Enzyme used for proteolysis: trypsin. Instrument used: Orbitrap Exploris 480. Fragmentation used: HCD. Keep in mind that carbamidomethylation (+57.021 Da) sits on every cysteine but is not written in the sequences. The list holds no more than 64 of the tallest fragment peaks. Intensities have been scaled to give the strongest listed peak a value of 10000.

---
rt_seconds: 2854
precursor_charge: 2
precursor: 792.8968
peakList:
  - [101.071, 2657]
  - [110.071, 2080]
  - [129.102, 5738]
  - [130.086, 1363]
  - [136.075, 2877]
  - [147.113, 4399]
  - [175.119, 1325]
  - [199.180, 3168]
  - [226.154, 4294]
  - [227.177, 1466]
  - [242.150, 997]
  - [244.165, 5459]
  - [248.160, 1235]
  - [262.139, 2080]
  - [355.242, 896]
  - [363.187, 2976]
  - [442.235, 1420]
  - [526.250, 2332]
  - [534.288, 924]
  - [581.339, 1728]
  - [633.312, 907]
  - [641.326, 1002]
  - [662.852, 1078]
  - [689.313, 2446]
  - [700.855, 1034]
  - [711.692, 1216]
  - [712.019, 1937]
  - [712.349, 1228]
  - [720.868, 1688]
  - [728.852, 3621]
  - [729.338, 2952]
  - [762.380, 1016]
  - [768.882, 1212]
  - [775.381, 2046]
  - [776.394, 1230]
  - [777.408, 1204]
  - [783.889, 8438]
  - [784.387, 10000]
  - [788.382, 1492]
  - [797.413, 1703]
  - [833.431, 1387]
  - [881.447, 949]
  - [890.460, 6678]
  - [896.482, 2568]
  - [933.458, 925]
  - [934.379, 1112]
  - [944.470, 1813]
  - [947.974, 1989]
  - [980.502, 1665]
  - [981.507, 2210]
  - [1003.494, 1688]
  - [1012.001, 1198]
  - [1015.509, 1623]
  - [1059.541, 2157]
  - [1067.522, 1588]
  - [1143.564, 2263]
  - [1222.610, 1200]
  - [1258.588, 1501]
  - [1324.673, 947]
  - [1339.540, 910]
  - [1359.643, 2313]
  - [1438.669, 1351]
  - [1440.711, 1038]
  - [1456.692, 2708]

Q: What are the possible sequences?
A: KPTDGAAGVVYYTDK (prob. 99%)

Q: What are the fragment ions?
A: y1-H2O+ at 129.102, y1-NH3+ at 130.086, imm. Y at 136.075, y1+ at 147.113, b2+ at 226.154, y2+ at 262.139, y3+ at 363.187, y4+ at 526.250, b7+ at 641.326, y5+ at 689.313, y14++ at 728.852, parent-H2O++ at 783.889, parent-NH3++ at 784.387, y6+ at 788.382, b9+ at 797.413, b10+ at 896.482, y8+ at 944.470, y9+ at 1015.509, b11+ at 1059.541, y11+ at 1143.564, b12+ at 1222.610, y12+ at 1258.588, y13+ at 1359.643, y14+ at 1456.692

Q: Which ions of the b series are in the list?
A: b2, b7, b9, b10, b11 and b12.

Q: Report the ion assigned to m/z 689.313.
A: m/z 689.313 is due to y5+, that is, the last 5 residues (YYTDK), charge 1+.